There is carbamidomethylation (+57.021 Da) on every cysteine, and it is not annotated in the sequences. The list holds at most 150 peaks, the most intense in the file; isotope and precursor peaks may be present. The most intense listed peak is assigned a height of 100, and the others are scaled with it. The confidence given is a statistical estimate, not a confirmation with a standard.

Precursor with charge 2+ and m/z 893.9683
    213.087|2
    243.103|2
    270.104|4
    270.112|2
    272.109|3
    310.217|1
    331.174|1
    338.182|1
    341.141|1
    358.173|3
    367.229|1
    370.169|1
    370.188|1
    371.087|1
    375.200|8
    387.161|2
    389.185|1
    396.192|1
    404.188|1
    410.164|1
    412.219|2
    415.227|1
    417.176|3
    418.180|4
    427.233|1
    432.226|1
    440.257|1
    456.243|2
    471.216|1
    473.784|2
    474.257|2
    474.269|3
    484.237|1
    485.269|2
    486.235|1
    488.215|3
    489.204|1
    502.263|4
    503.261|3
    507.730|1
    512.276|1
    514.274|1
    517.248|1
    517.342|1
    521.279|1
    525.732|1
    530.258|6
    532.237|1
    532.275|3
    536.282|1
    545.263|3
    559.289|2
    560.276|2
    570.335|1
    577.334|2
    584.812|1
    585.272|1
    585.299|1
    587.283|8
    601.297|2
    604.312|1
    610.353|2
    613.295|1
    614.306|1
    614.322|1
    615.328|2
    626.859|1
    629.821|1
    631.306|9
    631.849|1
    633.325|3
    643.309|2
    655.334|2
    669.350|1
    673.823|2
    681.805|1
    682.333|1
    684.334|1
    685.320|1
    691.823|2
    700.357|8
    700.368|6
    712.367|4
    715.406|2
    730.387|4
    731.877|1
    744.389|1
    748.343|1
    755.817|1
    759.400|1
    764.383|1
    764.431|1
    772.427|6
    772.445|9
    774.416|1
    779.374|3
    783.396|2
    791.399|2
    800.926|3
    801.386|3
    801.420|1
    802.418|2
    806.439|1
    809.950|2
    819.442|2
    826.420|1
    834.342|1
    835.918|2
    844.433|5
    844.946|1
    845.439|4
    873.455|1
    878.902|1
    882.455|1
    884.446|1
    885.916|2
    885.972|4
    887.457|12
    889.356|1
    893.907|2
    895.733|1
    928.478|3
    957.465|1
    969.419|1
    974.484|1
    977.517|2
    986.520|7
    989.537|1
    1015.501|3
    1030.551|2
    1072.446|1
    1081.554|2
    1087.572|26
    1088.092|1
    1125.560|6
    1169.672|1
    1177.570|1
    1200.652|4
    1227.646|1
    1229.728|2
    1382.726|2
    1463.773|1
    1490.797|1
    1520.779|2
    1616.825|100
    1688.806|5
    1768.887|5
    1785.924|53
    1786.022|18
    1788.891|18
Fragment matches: 375.20 -> y(3), 474.27 -> y(4), 715.41 -> y(6), 772.43 -> y(7), 887.46 -> y(8), 986.52 -> y(9), 1087.57 -> y(10), 1200.65 -> y(11), 731.88 -> y(13)++, 1616.83 -> y(15), 844.43 -> y(16)++, 587.28 -> b(6), 700.37 -> b(7), 1015.50 -> b(10), 358.17 -> y(3)-NH3, 835.92 -> y(16)-NH3++, 783.40 -> b(8)-H2O, 882.46 -> b(9)-H2O, 559.29 -> a(6), 417.18 -> internal PGDF, 530.26 -> internal PGDFL, 631.31 -> internal PGDFLT
ID: VAPGDFLTVDGQLVAER
Match confidence: 99%
PTMs: none
Calculated mass: 1785.9261 Da
Mass error: -2.3 ppm
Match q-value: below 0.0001
Source protein: Pseudouridine synthase (CCNA_00230, A0A0H3C6A3)
Residues: 66-82
Order not fixed by the main ion series: P3-G4, D5-F6, Q12-L13, A15-R17

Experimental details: Sample species: Caulobacter vibrioides NA1000. Sample conditions: strain: NA1000; material: whole cells. Protease for the digest: trypsin. Spectra from timsTOF Pro.